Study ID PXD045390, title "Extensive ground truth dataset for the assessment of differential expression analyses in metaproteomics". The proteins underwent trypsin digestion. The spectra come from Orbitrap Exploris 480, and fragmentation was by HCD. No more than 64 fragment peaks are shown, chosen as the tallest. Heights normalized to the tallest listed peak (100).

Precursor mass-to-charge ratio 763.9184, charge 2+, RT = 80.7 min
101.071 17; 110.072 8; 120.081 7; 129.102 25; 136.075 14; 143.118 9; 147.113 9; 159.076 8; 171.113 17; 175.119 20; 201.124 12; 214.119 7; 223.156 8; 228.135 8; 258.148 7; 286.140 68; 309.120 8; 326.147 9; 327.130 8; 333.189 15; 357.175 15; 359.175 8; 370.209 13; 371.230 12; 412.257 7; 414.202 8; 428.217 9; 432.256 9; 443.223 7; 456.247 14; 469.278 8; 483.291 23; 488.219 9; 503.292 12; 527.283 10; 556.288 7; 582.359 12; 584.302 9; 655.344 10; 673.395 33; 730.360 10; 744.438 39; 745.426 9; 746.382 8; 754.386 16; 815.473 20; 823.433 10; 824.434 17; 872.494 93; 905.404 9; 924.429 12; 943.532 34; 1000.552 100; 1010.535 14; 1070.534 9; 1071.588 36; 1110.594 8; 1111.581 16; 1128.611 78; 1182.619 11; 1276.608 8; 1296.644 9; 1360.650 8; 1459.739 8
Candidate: VADLGAGAGAAGLAVASR, probability 0.99
Modifications: none
Calculated mass: 1525.8213 Da
Explained intensity: 62%
Backbone bonds with an ion: 14 of 17
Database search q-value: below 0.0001
Precursor neutral mass: 1525.822 Da
Order not fixed by the main ion series: V1-A2, G12-L13, A16-S17
Peak identities:
m/z 175.119: y1 +R
m/z 333.189: y3 +AS
m/z 432.256: y4 +V
m/z 503.292: y5 +A
m/z 673.395: y7 +GL
m/z 744.438: y8 +A
m/z 815.473: y9 +A
m/z 872.494: y10 +G
m/z 943.532: y11 +A
m/z 1000.552: y12 +G
m/z 1071.588: y13 +A
m/z 1128.611: y14 +G
m/z 171.113: b2 +VA
m/z 286.140: b3 +D
m/z 456.247: b5 +LG
m/z 527.283: b6 +A
m/z 584.302: b7 +G
m/z 655.344: b8 +A
m/z 1110.594: y14-H2O
m/z 1111.581: y14-NH3
m/z 143.118: a2
m/z 258.148: a3
m/z 159.076: int. AS
m/z 357.175: int. ADLG